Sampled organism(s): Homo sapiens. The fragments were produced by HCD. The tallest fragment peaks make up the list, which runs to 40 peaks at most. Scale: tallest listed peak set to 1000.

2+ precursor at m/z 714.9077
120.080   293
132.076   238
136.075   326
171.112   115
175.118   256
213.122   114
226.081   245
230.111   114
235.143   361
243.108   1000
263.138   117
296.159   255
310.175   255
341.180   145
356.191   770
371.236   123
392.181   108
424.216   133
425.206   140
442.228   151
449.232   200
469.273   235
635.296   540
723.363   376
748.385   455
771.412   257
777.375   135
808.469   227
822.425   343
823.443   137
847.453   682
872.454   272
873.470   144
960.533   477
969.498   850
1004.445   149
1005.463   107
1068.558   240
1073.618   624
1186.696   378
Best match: NQILIVIGETGSGK, high
Mods: none
Precursor error: +1.7 ppm
Species: Homo sapiens
Peak labels:
  171.112 int IG
  226.081 b2-17
  243.108 b2
  356.191 b3
  449.232 y5
  469.273 b4
  635.296 y7
  748.385 y8
  847.453 y9
  960.533 y10
  1073.618 y11
  1186.696 y12